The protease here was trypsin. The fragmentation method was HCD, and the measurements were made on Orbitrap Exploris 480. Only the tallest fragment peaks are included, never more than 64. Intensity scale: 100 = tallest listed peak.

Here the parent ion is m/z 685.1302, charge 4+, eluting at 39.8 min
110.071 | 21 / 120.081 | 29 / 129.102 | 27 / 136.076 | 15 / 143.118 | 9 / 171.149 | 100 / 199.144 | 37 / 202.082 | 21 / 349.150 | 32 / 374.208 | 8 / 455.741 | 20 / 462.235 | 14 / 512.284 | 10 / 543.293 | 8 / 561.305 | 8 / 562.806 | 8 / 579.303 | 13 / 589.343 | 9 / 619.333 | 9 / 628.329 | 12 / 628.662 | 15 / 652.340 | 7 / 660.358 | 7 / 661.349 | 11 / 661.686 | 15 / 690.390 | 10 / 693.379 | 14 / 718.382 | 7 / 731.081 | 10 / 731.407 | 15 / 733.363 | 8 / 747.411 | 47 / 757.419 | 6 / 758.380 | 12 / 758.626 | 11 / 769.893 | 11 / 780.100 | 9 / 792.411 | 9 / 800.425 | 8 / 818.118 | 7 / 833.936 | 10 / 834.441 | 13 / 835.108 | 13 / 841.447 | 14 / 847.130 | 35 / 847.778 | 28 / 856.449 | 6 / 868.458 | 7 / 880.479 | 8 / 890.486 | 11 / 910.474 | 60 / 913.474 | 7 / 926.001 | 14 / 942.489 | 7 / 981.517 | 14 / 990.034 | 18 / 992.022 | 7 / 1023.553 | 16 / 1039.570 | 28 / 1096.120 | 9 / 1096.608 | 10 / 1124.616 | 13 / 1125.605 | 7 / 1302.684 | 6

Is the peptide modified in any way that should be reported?
No, none to report.

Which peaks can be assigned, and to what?
589.343: y5 | 690.390: y6 | 747.411: y7 | 374.208: y7++ | 910.474: y8 | 455.741: y8++ | 1023.553: y9 | 512.284: y9++ | 1124.616: y10 | 562.806: y10++ | 769.893: y14++ | 833.936: y15++ | 890.486: y16++ | 926.001: y17++ | 990.034: y18++ | 1039.570: y19++ | 1096.120: y20++ | 731.081: y20+++ | 780.100: y21+++ | 818.118: y22+++ | 847.130: y23+++ | 660.358: y24++++ | 199.144: b2 | 981.517: y18-NH3++ | 171.149: a2 | 202.082: int. SN | 349.150: int. SNF | 462.235: int. SNFI | 120.081: immonium F | 136.076: immonium Y | 834.441: y15++ iso1

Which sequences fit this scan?
VVSNFIVQALKGEDITIYGTGKQTR - 99%